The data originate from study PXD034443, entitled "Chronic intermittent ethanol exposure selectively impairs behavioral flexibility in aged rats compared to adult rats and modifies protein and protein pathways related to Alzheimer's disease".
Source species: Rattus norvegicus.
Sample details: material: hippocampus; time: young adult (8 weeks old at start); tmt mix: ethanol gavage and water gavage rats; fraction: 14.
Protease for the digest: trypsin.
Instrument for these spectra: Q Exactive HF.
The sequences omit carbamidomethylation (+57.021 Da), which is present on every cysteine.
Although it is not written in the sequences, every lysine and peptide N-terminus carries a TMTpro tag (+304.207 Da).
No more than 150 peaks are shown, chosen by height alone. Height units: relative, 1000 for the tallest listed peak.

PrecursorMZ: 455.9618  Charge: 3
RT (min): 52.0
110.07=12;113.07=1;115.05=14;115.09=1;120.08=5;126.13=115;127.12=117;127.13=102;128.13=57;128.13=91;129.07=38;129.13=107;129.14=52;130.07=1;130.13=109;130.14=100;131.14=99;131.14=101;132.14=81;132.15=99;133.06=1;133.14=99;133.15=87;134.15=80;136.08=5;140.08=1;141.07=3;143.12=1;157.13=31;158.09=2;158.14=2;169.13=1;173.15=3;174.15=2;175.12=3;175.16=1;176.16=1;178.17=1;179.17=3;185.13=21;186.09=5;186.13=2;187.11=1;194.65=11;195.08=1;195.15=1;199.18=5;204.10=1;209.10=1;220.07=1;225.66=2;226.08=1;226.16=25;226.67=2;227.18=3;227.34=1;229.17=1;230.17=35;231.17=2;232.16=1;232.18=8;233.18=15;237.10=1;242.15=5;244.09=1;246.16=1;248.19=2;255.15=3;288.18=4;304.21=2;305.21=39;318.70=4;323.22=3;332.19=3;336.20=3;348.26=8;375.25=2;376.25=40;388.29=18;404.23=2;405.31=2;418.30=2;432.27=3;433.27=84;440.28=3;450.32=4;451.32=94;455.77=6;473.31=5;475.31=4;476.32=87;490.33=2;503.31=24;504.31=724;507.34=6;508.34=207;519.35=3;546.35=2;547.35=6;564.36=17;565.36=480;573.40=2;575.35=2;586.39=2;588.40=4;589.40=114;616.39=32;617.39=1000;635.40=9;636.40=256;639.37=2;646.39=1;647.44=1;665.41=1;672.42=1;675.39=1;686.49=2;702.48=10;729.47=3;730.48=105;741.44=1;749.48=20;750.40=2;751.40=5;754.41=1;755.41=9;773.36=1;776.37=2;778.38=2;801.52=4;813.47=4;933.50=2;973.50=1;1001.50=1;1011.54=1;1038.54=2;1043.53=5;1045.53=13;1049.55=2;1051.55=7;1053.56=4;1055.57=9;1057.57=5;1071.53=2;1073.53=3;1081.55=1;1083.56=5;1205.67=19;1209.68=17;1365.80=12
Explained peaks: [(451.32, "y1"), (226.16, "y1²⁺"), (508.34, "y2"), (565.36, "y3"), (636.40, "y4"), (318.70, "y4²⁺"), (749.48, "y5"), (375.25, "y5²⁺"), (376.25, "b1"), (433.27, "b2"), (504.31, "b3"), (617.39, "b4"), (730.48, "b5"), (801.52, "b6"), (490.33, "y2-H2O"), (547.35, "y3-H2O"), (348.26, "a1"), (476.32, "a3"), (589.40, "a4"), (702.48, "a5"), (115.05, "GG internal"), (129.07, "GA internal"), (157.13, "AI-CO internal"), (185.13, "AI internal"), (186.09, "AGG internal"), (199.18, "II-CO internal"), (227.18, "II internal"), (242.15, "GAI internal"), (305.21, "tag ion"), (126.13, "reporter ion"), (127.12, "reporter ion"), (127.13, "reporter ion"), (128.13, "reporter ion"), (128.13, "reporter ion"), (129.13, "reporter ion"), (129.14, "reporter ion"), (130.13, "reporter ion"), (130.14, "reporter ion"), (131.14, "reporter ion"), (131.14, "reporter ion"), (132.14, "reporter ion"), (132.15, "reporter ion"), (133.14, "reporter ion"), (133.15, "reporter ion"), (134.15, "reporter ion"), (130.07, "GA internal 13C"), (158.14, "AI-CO internal 13C"), (186.13, "AI internal 13C"), (226.67, "y1²⁺ 13C")]
Rank 1: AGAIIAGGK (0.99)
PTMs: only the fixed ones
Elemental formula: C49[13C]14H110N12[15N]4O16
Theoretical neutral mass: 1364.8637 Da
Precursor error: -0.1 ppm
Bond coverage: 8 of 8
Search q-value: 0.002
Species: Rattus norvegicus
Neutral mass: 1364.864 Da
Termini: one end was not made by the enzyme